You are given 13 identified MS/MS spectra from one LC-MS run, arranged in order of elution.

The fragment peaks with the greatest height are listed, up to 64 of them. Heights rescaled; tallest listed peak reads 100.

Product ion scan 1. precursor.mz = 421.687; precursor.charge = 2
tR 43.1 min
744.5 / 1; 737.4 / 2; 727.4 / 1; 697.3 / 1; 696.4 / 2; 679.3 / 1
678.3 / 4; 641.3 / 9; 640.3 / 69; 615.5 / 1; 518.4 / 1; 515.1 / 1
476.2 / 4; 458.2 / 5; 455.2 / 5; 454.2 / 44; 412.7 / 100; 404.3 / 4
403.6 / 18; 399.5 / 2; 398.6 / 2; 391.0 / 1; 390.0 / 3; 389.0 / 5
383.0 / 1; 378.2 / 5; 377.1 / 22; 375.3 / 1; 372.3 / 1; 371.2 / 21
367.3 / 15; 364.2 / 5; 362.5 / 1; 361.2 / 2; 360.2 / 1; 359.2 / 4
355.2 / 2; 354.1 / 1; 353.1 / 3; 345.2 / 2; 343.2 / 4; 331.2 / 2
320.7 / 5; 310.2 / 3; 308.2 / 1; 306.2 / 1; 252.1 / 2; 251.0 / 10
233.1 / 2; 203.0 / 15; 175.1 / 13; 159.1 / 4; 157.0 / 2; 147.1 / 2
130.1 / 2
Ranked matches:
* N[+0.9840]SWSGYK [99%]
Monoisotopic mass: 841.3606 Da; Explained intensity: 75%; Neutral mass: 841.359 Da; Stretches of unproven order: none
Annotated peaks: 159.1 is imm W, 175.1 is a2, 203.0 is b2, 310.2 is y2, 320.7 is y5 2+, 364.2 is y6 2+, 367.3 is y3, 371.2 is b3-H2O, 372.3 is b3-H2O iso1, 389.0 is b3, 412.7 is p-H2O 2+, 454.2 is y4, 455.2 is y4 iso1, 458.2 is b4-H2O, 476.2 is b4, 640.3 is y5, 641.3 is y5 iso1, 678.3 is b6-H2O, 696.4 is b6, 697.3 is b6 iso1

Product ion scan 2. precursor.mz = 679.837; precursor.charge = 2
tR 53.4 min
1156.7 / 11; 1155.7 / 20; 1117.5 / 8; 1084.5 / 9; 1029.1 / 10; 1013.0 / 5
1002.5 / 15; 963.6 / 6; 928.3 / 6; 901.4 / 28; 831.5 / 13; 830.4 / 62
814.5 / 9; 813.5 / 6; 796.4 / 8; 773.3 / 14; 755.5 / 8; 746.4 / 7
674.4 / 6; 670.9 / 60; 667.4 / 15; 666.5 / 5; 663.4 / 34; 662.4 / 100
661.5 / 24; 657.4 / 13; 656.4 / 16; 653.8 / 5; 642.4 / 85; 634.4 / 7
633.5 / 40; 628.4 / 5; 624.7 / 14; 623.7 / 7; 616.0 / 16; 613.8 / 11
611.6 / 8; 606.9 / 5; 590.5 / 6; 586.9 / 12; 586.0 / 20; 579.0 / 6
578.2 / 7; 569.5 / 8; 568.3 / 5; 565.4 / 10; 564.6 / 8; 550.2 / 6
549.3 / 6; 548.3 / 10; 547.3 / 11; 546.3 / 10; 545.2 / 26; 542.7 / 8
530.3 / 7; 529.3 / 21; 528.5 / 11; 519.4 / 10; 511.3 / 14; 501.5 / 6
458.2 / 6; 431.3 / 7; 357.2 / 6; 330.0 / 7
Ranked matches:
* GALDTAGVENRAQG [99%]
Monoisotopic mass: 1357.6586 Da; Explained intensity: 52%; Neutral mass: 1357.659 Da; Peptide ends: one end was not made by the enzyme; Stretches of unproven order: G1-A2, Q13-G14
Annotated peaks: 357.2 is b4, 431.3 is y4, 458.2 is b5, 511.3 is b6-H2O, 529.3 is b6, 530.3 is b6 iso1, 545.2 is y5, 546.3 is y5 iso1, 568.3 is b7-H2O, 616.0 is y12 2+, 642.4 is b13 2+ or y13-H2O 2+, 656.4 is y6-H2O, 667.4 is b8-H2O, 670.9 is p-H2O 2+, 674.4 is y6, 773.3 is y7, 796.4 is b9-H2O, 814.5 is b9, 830.4 is y8, 831.5 is y8 iso1, 901.4 is y9, 928.3 is b10, 1002.5 is y10, 1084.5 is b11, 1117.5 is y11, 1155.7 is b12, 1156.7 is b12 iso1

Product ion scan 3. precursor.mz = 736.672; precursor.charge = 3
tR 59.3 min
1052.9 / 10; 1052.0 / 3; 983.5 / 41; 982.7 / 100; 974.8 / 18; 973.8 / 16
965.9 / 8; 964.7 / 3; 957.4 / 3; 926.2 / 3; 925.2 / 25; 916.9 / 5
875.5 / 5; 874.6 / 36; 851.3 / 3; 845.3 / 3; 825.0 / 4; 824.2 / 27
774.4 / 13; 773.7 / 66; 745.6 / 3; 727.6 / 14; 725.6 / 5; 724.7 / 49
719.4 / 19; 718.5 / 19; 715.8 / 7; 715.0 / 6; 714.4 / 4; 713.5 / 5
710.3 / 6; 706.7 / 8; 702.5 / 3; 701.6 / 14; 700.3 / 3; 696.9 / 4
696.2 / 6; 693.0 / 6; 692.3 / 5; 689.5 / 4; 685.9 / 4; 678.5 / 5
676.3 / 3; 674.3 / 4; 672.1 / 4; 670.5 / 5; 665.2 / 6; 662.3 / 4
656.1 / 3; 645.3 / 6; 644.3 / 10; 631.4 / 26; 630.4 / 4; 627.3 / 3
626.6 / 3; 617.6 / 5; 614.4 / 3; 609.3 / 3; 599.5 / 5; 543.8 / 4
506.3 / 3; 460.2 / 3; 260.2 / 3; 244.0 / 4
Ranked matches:
* NEDTTTPITKEM[+15.9949]EPNDDIK via the M+1 peak [99%]
Monoisotopic mass: 2205.9947 Da; Explained intensity: 53%; Neutral mass: 2206.994 Da (M+1 peak); Stretches of unproven order: N1-E2, I8-M12, P14-D17, I18-K19
Annotated peaks: 244.0 is b2, 260.2 is y2, 460.2 is b4, 644.3 is b6-H2O, 662.3 is b6, 689.5 is b12 2+, 701.6 is y6, 702.5 is y6 iso1, 724.7 is y12 2+, 773.7 is y13 2+, 824.2 is y14 2+, 874.6 is y15 2+, 925.2 is y16 2+, 965.9 is b17-NH3 2+ or b17-H2O 2+, 974.8 is b17 2+, 982.7 is y17 2+

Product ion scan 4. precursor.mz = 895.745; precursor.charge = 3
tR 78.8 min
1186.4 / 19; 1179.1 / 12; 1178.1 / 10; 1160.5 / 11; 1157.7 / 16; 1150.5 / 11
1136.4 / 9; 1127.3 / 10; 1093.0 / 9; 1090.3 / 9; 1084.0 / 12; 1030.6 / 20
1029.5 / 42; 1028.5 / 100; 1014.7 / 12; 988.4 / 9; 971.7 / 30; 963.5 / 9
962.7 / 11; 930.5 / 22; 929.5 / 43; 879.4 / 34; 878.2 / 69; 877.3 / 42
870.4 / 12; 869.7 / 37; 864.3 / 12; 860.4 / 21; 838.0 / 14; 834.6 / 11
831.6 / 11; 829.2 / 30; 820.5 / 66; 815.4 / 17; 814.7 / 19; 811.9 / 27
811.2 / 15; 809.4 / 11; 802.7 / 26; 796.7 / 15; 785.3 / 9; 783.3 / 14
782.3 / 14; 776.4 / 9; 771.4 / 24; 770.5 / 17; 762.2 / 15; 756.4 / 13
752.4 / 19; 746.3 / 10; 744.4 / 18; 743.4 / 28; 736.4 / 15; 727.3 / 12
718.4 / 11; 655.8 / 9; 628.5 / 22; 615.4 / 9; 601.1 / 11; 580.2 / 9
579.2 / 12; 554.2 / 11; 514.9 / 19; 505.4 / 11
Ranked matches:
* ANQQTDEHPGSAYASVVDADQEPVR via the M+1 peak [90%]
Monoisotopic mass: 2683.2110 Da; Explained intensity: 37%; Neutral mass: 2684.213 Da (M+1 peak); Stretches of unproven order: A1-Q3, Q4-V16, D18-A19, P23-R25
Annotated peaks: 628.5 is y5, 743.4 is y6, 829.2 is b16 2+, 869.7 is b17-H2O 2+, 878.2 is b17 2+, 929.5 is y8, 930.5 is y8 iso1, 971.7 is b19 2+, 1028.5 is y9, 1029.5 is y9 iso1, 1093.0 is b21 2+, 1157.7 is b22 2+, 1186.4 is y22 2+

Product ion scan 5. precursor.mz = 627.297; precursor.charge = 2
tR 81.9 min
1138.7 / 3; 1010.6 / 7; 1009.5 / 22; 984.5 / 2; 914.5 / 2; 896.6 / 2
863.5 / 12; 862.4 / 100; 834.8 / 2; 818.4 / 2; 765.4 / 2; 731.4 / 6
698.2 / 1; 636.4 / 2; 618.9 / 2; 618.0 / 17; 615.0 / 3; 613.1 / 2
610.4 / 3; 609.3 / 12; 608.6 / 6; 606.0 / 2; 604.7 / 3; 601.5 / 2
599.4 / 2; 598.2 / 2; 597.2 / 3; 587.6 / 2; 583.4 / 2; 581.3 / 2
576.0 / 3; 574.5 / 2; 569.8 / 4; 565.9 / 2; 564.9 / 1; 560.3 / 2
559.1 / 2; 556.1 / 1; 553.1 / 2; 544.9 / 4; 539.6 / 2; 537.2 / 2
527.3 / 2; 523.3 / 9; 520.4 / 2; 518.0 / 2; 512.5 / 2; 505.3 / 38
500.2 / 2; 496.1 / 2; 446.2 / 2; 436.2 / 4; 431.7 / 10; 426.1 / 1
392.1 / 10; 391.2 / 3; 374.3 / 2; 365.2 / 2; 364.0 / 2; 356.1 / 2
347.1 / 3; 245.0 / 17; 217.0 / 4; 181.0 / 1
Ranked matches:
* N[+0.9840]EFPEISTTSK [99%]
Monoisotopic mass: 1252.5823 Da; Explained intensity: 65%; Neutral mass: 1252.579 Da; Stretches of unproven order: E5-I6, T8-K11
Annotated peaks: 245.0 is b2, 392.1 is b3, 431.7 is y8 2+, 436.2 is y4, 505.3 is y9 2+, 523.3 is y5, 569.8 is y10 2+, 731.4 is b6, 765.4 is y7, 862.4 is y8, 863.5 is y8 iso1, 1009.5 is y9, 1010.6 is y9 iso1, 1138.7 is y10

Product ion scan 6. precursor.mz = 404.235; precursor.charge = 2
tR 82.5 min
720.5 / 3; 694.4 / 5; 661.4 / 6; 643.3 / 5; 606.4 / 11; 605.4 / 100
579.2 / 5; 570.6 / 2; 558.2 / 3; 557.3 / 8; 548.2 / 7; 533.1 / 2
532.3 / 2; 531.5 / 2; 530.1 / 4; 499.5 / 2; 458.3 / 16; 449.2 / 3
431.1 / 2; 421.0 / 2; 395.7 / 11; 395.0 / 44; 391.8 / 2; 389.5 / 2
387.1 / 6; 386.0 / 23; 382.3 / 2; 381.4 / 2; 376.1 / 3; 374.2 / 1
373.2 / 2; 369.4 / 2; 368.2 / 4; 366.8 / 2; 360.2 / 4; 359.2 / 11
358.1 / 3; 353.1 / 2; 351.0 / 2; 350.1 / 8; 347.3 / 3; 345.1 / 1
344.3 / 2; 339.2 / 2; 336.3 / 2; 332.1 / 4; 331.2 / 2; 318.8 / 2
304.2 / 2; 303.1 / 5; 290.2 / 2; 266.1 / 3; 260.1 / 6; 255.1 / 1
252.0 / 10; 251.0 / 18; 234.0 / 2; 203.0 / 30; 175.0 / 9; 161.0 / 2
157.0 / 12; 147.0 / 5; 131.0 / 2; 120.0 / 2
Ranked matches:
* SDFVVIK [99%]
Monoisotopic mass: 806.4538 Da; Explained intensity: 63%; Neutral mass: 806.455 Da; Peptide ends: one end was not made by the enzyme; Stretches of unproven order: none
Annotated peaks: 120.0 is imm F, 147.0 is y1, 175.0 is a2, 203.0 is b2, 260.1 is y2, 303.1 is y5 2+, 332.1 is b3-H2O, 350.1 is b3, 351.0 is b3 iso1, 359.2 is y3, 360.2 is y3 iso1, 395.0 is p-H2O 2+, 431.1 is b4-H2O, 449.2 is b4, 458.3 is y4, 530.1 is b5-H2O, 548.2 is b5, 605.4 is y5, 606.4 is y5 iso1, 643.3 is b6-H2O, 661.4 is b6, 720.5 is y6

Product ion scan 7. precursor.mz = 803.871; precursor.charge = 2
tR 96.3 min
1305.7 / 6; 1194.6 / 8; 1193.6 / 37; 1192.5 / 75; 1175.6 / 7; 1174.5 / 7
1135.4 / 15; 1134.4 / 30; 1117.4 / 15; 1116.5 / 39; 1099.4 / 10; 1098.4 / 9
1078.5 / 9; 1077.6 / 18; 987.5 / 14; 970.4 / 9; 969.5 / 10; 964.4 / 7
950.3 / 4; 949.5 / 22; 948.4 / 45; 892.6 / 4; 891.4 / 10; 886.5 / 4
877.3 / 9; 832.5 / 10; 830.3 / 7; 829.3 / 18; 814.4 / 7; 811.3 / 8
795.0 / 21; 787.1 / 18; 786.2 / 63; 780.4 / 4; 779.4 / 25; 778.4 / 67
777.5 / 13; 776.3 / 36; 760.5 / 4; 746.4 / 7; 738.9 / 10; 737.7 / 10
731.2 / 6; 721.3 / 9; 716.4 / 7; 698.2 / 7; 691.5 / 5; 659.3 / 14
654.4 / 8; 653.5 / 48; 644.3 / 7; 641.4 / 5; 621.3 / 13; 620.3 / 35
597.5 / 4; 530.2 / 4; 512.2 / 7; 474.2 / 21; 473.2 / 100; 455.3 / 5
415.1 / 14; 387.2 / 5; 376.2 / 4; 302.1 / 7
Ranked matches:
* N[+0.9840]GEIDEGLGTFPSNR [98%]
Monoisotopic mass: 1605.7271 Da; Explained intensity: 75%; Neutral mass: 1605.727 Da; Stretches of unproven order: G2-E3, S13-R15
Annotated peaks: 302.1 is b3, 376.2 is y3, 387.2 is a4, 415.1 is b4, 455.3 is y4-H2O, 473.2 is y4, 474.2 is y4 iso1, 512.2 is b5-H2O, 530.2 is b5, 620.3 is y5, 621.3 is y5 iso1, 641.4 is b6-H2O, 644.3 is y12-H2O 2+, 653.5 is y12 2+, 659.3 is b6, 698.2 is b7-H2O, 716.4 is b7, 721.3 is y6, 746.4 is y14 2+, 760.5 is y7-H2O, 778.4 is y7, 779.4 is y7 iso1, 795.0 is p-H2O 2+, 811.3 is b8-H2O, 829.3 is b8, 830.3 is b8 iso1, 886.5 is b9, 891.4 is y8, 892.6 is y8 iso1, 948.4 is y9, 949.5 is y9 iso1, 969.5 is b10-H2O, 987.5 is b10, 1077.6 is y10, 1078.5 is y10 iso1, 1116.5 is b11-H2O, 1134.4 is b11, 1135.4 is b11 iso1, 1174.5 is y11-H2O, 1192.5 is y11, 1193.6 is y11 iso1, 1305.7 is y12

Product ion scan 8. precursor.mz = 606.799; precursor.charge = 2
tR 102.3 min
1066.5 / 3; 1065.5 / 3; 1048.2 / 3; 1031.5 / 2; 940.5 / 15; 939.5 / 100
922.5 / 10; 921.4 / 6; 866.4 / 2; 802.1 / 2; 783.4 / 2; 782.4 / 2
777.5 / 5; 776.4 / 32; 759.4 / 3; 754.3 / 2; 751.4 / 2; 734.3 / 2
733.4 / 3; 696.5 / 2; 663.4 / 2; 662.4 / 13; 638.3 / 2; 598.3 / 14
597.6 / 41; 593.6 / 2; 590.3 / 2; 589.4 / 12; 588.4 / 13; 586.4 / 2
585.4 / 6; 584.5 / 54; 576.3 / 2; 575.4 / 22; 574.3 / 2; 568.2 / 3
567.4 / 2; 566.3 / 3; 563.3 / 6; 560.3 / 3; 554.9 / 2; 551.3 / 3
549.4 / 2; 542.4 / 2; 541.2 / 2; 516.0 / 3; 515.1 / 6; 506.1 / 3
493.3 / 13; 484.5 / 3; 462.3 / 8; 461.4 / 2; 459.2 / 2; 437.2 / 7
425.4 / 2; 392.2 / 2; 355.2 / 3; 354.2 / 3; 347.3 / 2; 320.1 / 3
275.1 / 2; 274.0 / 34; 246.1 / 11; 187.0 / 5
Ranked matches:
* SWYNSIDTVK [99%]
Monoisotopic mass: 1211.5823 Da; Explained intensity: 63%; Neutral mass: 1211.583 Da; Peptide ends: one end was not made by the enzyme; Stretches of unproven order: T8-V9
Annotated peaks: 246.1 is a2 or y2, 274.0 is b2, 347.3 is y3, 437.2 is b3, 462.3 is y4, 551.3 is b4, 563.3 is y9 2+, 575.4 is y5, 576.3 is y5 iso1, 597.6 is p-H2O 2+, 638.3 is b5, 662.4 is y6, 663.4 is y6 iso1, 733.4 is b6-H2O, 751.4 is b6, 759.4 is y7-NH3, 776.4 is y7, 777.5 is y7 iso1, 866.4 is b7, 921.4 is y8-H2O, 922.5 is y8-NH3, 939.5 is y8, 940.5 is y8 iso1, 1066.5 is b9

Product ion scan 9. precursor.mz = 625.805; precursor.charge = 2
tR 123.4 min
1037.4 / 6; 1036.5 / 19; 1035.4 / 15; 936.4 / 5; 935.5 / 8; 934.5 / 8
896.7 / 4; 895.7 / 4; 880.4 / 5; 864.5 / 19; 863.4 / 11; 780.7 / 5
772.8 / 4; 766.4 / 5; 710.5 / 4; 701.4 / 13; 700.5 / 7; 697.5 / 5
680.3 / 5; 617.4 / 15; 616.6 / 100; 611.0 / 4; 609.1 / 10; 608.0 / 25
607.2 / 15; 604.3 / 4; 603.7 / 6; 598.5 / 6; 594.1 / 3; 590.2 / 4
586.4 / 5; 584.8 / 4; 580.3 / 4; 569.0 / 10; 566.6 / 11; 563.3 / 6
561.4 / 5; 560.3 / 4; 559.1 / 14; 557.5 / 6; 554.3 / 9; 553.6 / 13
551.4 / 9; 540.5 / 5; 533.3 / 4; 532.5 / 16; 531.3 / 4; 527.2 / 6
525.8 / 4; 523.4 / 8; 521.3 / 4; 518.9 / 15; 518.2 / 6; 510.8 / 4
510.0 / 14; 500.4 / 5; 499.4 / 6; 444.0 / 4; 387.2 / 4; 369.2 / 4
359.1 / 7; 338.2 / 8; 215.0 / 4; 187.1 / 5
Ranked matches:
* TLTAYFTN[+0.9840]YR [98%]
Monoisotopic mass: 1249.5979 Da; Explained intensity: 44%; Neutral mass: 1249.595 Da; Stretches of unproven order: T1-L2, T7-N8, Y9-R10
Annotated peaks: 187.1 is a2, 338.2 is y2, 369.2 is b4-H2O, 387.2 is b4, 510.0 is y8-H2O 2+, 518.9 is y8 2+, 532.5 is b5-H2O, 533.3 is b5-H2O iso1, 554.3 is y4, 616.6 is p-H2O 2+, 697.5 is b6, 701.4 is y5, 864.5 is y6, 935.5 is y7, 936.4 is y7 iso1, 1036.5 is y8, 1037.4 is y8 iso1

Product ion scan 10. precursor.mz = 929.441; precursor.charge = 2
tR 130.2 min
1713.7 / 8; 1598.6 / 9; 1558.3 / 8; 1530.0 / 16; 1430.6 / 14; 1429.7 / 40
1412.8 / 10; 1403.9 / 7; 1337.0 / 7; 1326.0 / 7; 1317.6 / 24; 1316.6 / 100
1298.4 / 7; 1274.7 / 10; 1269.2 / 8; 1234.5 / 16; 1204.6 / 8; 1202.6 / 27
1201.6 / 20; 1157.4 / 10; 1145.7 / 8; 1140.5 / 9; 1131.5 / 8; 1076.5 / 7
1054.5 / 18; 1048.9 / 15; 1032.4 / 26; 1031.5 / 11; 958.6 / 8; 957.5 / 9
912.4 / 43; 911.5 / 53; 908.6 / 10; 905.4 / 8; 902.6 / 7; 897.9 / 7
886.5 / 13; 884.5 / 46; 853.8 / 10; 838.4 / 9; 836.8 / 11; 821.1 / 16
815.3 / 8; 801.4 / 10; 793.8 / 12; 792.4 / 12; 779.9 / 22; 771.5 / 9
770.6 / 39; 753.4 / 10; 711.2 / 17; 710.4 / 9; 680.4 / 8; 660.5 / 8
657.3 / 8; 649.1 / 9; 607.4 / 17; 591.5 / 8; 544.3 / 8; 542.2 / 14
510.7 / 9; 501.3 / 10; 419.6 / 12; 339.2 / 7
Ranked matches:
* WNQIN[+0.9840]GLFNYSTGSQK [95%]
Monoisotopic mass: 1856.8693 Da; Explained intensity: 40%; Neutral mass: 1856.867 Da; Stretches of unproven order: N2-Q3, G6-L7, S11-K16
Annotated peaks: 542.2 is b4, 607.4 is y6, 657.3 is b5, 753.4 is y7-NH3, 770.6 is y7, 771.5 is y7 iso1, 836.8 is y15 2+, 884.5 is y8, 957.5 is b8-NH3, 1031.5 is y9, 1201.6 is y11, 1234.5 is b10-NH3, 1316.6 is y12, 1317.6 is y12 iso1, 1429.7 is y13, 1430.6 is y13 iso1

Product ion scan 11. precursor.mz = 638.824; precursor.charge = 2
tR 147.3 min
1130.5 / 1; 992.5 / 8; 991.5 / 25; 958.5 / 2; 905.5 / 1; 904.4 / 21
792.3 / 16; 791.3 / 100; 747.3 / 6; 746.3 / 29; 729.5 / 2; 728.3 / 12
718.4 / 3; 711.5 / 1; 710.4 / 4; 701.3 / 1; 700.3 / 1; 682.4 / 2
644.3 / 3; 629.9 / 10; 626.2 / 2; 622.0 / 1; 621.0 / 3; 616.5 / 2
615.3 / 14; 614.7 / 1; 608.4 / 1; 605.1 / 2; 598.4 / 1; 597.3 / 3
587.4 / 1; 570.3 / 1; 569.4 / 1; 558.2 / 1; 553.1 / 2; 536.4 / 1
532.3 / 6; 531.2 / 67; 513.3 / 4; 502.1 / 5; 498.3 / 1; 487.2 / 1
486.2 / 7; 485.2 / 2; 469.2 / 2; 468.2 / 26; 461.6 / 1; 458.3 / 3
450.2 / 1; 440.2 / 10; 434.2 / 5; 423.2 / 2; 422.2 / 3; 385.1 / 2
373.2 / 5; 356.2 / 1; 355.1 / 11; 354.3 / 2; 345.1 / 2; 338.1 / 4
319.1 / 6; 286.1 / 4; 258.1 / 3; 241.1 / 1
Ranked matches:
* N[+0.9840]GLSIFLPN[+0.9840]GDK [95%]
Monoisotopic mass: 1275.6347 Da; Explained intensity: 86%; Neutral mass: 1275.633 Da; Stretches of unproven order: N1-L3, G10-K12
Annotated peaks: 258.1 is a3, 286.1 is b3, 319.1 is y3, 345.1 is a4, 355.1 is b4-H2O, 356.2 is b4-H2O iso1, 373.2 is b4, 434.2 is y4, 458.3 is a5, 468.2 is b5-H2O, 486.2 is b5, 487.2 is b5 iso1, 513.3 is y5-H2O, 531.2 is y5, 532.3 is y5 iso1, 615.3 is b6-H2O, 616.5 is b6-H2O iso1, 626.2 is y6-H2O, 629.9 is p-H2O 2+, 644.3 is y6, 718.4 is a7, 728.3 is b7-H2O, 729.5 is b7-H2O iso1, 746.3 is b7, 747.3 is b7 iso1, 791.3 is y7, 792.3 is y7 iso1, 904.4 is y8, 905.5 is y8 iso1, 958.5 is b9, 991.5 is y9, 992.5 is y9 iso1

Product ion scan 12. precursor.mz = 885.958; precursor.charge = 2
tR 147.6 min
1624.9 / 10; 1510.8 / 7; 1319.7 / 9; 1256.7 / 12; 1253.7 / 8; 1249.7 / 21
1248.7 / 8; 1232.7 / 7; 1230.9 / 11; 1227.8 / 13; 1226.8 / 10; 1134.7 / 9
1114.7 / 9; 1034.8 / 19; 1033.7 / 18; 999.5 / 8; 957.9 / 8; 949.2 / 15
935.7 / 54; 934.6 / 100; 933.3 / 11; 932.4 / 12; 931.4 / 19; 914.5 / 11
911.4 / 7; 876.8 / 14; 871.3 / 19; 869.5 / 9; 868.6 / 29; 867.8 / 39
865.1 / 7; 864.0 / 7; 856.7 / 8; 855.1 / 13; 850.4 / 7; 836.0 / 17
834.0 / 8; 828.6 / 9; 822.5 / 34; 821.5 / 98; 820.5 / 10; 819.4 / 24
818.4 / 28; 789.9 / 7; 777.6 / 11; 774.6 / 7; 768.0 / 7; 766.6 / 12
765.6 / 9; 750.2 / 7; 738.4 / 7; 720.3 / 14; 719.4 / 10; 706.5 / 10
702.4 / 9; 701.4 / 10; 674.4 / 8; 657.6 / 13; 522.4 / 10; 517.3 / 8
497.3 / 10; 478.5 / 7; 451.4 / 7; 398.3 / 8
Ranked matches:
* YGTEANTVIGNAGYVLK via the M+1 peak [99%]
Monoisotopic mass: 1768.8996 Da; Explained intensity: 45%; Neutral mass: 1769.901 Da (M+1 peak); Stretches of unproven order: Y1-E4, G10-G13, Y14-V15, L16-K17
Annotated peaks: 451.4 is b4, 517.3 is y10 2+, 522.4 is y4, 719.4 is b7-H2O, 720.3 is b7-NH3, 766.6 is y15-H2O 2+, 818.4 is b8-H2O, 821.5 is y8, 822.5 is y8 iso1, 931.4 is b9-H2O, 934.6 is y9, 935.7 is y9 iso1, 1033.7 is y10, 1134.7 is y11, 1248.7 is y12, 1319.7 is y13, 1510.8 is b15

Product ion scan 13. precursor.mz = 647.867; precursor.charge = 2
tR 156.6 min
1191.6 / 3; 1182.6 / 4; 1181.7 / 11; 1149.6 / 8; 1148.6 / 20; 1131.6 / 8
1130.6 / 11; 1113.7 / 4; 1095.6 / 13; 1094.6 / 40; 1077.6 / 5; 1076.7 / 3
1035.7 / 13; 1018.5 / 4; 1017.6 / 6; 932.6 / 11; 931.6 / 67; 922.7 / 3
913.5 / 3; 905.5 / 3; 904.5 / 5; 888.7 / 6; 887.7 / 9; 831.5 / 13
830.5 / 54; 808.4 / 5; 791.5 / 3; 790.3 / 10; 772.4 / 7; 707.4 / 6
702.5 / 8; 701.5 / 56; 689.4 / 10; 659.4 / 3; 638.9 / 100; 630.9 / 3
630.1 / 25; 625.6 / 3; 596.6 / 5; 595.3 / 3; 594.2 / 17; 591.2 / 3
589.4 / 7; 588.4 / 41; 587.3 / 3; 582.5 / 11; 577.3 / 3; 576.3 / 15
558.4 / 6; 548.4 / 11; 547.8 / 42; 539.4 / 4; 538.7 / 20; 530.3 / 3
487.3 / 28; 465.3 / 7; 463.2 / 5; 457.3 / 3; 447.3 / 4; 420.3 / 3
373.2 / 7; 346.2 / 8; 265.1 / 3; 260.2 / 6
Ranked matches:
* LSYTELTNLIK [99%]
Monoisotopic mass: 1293.7180 Da; Explained intensity: 82%; Neutral mass: 1293.719 Da; Peptide ends: one end was not made by the enzyme; Stretches of unproven order: none
Annotated peaks: 260.2 is y2, 346.2 is b3-H2O, 373.2 is y3, 447.3 is b4-H2O, 465.3 is b4, 487.3 is y4, 547.8 is y9 2+, 576.3 is b5-H2O, 577.3 is b5-H2O iso1, 582.5 is y10-H2O 2+, 588.4 is y5, 589.4 is y5 iso1, 594.2 is b5, 595.3 is b5 iso1, 638.9 is p-H2O 2+, 689.4 is b6-H2O, 701.5 is y6, 702.5 is y6 iso1, 707.4 is b6, 790.3 is b7-H2O, 791.5 is b7-H2O iso1, 808.4 is b7, 830.5 is y7, 831.5 is y7 iso1, 904.5 is b8-H2O, 913.5 is y8-H2O, 931.6 is y8, 932.6 is y8 iso1, 1017.6 is b9-H2O, 1035.7 is b9, 1076.7 is y9-H2O, 1077.6 is y9-NH3, 1094.6 is y9, 1095.6 is y9 iso1, 1130.6 is b10-H2O, 1148.6 is b10, 1149.6 is b10 iso1, 1181.7 is y10, 1182.6 is y10 iso1

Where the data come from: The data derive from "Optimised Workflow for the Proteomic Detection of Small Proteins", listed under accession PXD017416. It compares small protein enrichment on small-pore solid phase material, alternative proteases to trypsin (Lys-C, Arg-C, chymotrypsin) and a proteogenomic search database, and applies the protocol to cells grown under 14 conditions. Experimental condition: organism: Bacillus subtilis; strain: 168 trp+; material: cells; extract: Arg-C digest; method: LTQ Orbitrap Elite, CID. Peptides were generated by digestion with trypsin. Fragmentation was done with CID. Fragment masses are of low resolution, good to about 0.5 m/z.